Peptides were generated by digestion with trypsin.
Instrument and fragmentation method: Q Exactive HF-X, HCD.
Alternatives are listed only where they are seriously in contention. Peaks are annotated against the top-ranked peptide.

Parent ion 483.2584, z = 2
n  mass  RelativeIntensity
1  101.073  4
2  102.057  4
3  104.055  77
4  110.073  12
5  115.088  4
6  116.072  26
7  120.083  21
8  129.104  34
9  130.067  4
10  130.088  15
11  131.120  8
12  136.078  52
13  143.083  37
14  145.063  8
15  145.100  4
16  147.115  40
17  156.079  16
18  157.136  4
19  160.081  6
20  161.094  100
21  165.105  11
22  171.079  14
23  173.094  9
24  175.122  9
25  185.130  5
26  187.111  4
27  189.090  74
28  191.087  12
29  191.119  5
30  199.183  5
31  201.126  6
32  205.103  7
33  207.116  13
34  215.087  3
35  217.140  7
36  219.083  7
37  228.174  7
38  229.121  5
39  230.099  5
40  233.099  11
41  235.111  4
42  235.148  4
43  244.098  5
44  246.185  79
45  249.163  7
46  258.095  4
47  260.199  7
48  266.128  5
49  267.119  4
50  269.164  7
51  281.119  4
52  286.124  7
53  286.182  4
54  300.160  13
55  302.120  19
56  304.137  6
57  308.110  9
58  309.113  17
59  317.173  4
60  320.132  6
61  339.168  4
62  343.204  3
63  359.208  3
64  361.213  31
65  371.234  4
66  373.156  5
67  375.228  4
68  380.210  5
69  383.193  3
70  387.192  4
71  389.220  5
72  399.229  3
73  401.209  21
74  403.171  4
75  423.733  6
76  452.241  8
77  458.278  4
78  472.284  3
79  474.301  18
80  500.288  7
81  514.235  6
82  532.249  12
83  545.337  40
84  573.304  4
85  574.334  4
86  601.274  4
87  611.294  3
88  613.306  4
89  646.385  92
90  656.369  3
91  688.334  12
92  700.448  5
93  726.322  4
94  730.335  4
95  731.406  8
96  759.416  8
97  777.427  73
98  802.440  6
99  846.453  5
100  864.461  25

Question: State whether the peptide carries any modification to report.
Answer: Negative.

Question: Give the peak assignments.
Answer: 104.055 -> Imm-M | 129.104 -> y1-H2O | 130.088 -> y1-NH3 | 145.100 -> TA-CO internal | 147.115 -> y1 | 157.136 -> AI-CO internal | 161.094 -> a2 | 171.079 -> b2-H2O | 173.094 -> TA internal | 185.130 -> AI internal | 189.090 -> b2 | 191.087 -> SM-CO internal | 201.126 -> ID-CO internal | 205.103 -> MT-CO internal | 215.087 -> MT-H2O internal | 219.083 -> SM internal | 228.174 -> y2-H2O | 229.121 -> ID internal | 233.099 -> MT internal | 246.185 -> y2 | 286.124 -> MTA-H2O internal | 286.182 -> TAI internal | 300.160 -> AID internal | 302.120 -> b3-H2O | 304.137 -> MTA internal | 320.132 -> b3 | 343.204 -> y3-H2O | 361.213 -> y3 | 380.210 -> y7-H2O 2+ | 389.220 -> y7 2+ | 399.229 -> AIDV internal | 401.209 -> TAID internal | 403.171 -> b4-H2O | 423.733 -> y8-H2O 2+ | 474.301 -> y4 | 545.337 -> y5 | 646.385 -> y6 | 759.416 -> y7-H2O | 777.427 -> y7 | 846.453 -> y8-H2O | 864.461 -> y8

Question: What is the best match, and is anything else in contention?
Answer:
* TSMTAIDVK [99%]

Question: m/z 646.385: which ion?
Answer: At m/z 646.385: y6, corresponding to the last 6 residues (TAIDVK), charge 1+.

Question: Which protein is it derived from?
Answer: HlyC/CorC family transporter (KII88_06405, A0AB35G0N2, Leuconostoc gelidum), residues 228 to 236 (other genes whose proteins hold it: 1).